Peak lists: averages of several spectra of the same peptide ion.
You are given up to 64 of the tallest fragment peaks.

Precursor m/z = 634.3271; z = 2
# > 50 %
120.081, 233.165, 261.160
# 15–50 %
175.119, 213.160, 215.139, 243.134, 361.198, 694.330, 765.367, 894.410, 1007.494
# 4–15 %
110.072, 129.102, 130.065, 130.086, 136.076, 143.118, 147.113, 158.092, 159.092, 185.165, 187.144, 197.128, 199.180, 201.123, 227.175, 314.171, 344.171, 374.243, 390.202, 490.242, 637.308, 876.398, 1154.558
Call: IFIEAGFEWR
Match confidence: 99%
Modified residues: none
Elemental formula: C62H86N14O15
Calculated mass: 1266.6397 Da
Intensity explained: 78%
Source protein: 3-isopropylmalate dehydratase large subunit (leuC, P0A6A6)
Stretches of unproven order: none
Peak annotations: 120.081 is imm. F | 158.092 is y1-17 | 159.092 is imm. W | 175.119 is y1 | 215.139 is internal IE-28 | 233.165 is a2 | 243.134 is internal IE | 261.160 is b2 | 314.171 is internal IEA | 344.171 is y2-17 | 361.198 is y2 | 374.243 is b3 | 390.202 is internal FIE | 490.242 is y3 | 637.308 is y4 | 694.330 is y5 | 765.367 is y6 | 876.398 is y7-18 | 894.410 is y7 | 1007.494 is y8 | 1154.558 is y9

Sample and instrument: The material is from Escherichia coli. Precursors were fragmented using HCD.